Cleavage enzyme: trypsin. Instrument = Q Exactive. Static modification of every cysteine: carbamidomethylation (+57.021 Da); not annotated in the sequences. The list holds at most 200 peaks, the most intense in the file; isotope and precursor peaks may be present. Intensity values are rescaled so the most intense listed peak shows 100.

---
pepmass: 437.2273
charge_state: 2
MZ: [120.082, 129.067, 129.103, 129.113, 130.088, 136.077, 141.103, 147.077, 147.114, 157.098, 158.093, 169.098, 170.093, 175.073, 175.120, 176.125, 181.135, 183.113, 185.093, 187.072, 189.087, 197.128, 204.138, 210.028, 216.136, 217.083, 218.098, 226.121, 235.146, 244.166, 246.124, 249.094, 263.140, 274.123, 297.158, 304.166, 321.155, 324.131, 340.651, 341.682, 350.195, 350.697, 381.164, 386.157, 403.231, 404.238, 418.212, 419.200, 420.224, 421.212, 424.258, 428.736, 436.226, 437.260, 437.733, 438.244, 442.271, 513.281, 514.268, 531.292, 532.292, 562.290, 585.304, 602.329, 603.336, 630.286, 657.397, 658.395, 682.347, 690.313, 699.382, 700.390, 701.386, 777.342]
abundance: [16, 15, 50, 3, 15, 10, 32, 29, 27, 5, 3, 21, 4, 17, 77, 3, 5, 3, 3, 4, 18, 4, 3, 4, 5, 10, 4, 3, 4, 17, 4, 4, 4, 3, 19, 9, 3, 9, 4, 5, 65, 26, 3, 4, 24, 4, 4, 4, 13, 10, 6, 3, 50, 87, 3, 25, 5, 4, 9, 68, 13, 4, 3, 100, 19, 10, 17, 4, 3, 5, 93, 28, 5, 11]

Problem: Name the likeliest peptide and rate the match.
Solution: SSPAQVER
Chance of being right: 99%

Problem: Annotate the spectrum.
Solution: Imm-R 129.113, int PA-CO 141.103, a2 147.077, int SP-CO 157.098, y1-NH3 158.093, int PA 169.098, b2 175.073, y1 175.120, y1 M+1 176.125, int SP 185.093, int PAQ 297.158, y2 304.166, y6-NH3(2+) 341.682, y6(2+) 350.195, y6(2+) M+1 350.697, y3 403.231, y3 M+1 404.238, y4-H2O 513.281, y4-NH3 514.268, y4 531.292, y4 M+1 532.292, y5-NH3 585.304, y5 602.329, y5 M+1 603.336, y6 699.382, y6 M+1 700.390